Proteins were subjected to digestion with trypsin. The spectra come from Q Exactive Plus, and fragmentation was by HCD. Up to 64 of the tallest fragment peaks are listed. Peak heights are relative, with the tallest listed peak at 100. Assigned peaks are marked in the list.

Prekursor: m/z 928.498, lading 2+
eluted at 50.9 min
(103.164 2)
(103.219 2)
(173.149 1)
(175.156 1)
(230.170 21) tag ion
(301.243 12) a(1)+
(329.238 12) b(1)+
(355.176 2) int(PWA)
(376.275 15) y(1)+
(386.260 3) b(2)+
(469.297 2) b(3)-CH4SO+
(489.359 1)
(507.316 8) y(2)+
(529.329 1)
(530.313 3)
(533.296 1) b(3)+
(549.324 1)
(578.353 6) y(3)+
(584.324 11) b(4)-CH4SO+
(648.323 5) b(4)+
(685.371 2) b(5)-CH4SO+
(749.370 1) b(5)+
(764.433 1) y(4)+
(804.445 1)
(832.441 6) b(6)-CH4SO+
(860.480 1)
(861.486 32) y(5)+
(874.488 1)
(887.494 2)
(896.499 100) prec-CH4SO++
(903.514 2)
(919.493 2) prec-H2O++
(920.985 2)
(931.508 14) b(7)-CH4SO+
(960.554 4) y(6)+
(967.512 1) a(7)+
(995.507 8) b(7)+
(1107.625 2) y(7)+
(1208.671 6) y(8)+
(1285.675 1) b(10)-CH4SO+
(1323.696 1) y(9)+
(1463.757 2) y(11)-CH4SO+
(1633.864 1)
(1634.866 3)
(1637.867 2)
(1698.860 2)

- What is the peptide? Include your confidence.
  (+229.16)-VGM(+15.99)DTFVPWAMK(+229.16)
Est. probability: 99%